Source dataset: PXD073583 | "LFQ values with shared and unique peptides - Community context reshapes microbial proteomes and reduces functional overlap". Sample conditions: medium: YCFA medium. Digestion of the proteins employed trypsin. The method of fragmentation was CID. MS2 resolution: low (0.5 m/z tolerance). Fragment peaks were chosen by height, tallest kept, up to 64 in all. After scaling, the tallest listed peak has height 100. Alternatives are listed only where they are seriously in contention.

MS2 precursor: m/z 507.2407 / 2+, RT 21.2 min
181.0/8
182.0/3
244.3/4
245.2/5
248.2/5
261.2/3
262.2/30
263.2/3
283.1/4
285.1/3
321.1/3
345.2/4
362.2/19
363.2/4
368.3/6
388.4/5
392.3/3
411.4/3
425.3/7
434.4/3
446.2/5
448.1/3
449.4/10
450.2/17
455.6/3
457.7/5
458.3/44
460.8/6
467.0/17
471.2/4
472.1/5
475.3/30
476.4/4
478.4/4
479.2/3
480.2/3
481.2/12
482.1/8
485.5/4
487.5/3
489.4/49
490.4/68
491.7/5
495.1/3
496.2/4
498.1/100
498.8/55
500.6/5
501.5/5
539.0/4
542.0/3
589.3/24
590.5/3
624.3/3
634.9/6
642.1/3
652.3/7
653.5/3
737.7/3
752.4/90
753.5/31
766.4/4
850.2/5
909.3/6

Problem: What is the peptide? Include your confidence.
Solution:
#1 NM(+15.99)YNLNTK	99%

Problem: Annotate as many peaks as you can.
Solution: 245.2 [b2-NH3] | 248.2 [y2] | 262.2 [b2] | 345.2 [y3-NH3] | 362.2 [y3] | 363.2 [y3 iso1] | 425.3 [b3] | 450.2 [y7(2+)] | 475.3 [y4] | 476.4 [y4 iso1] | 498.1 [prec-H2O(2+)] | 589.3 [y5] | 590.5 [y5 iso1] | 652.3 [b5] | 752.4 [y6] | 753.5 [y6 iso1] | 766.4 [b6]

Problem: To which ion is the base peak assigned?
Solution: The peak at m/z 498.1 is the ion prec-H2O(2+), which here means the whole peptide after loss of water.

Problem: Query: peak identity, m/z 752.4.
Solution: Peak m/z 752.4 -> y6: the last 6 residues (YNLNTK), charge 1+.

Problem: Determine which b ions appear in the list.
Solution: b2, b3, b5 and b6.